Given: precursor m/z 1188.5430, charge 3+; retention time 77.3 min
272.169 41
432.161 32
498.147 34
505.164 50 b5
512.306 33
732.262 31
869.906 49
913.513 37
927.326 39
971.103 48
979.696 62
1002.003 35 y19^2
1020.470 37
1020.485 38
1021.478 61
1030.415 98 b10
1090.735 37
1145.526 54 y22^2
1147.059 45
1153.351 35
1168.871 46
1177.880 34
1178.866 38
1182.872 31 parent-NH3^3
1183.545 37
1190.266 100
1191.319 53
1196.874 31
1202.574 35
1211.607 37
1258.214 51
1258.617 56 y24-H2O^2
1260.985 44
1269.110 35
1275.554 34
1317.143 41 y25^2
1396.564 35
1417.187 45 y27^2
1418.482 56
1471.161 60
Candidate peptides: {"GTGC[Carbamidomethyl]EPEEAVMIGDDC[Carbamidomethyl]RDDVGGAQDVGMLGILVK": "60%", "something unlisted": "40%"}

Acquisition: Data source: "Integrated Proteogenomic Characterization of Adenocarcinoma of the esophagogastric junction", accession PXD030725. Taxonomy: Homo sapiens. Experimental condition: material: esophagogastric junction tissue. Protease for the digest: trypsin. Spectra from autoflex.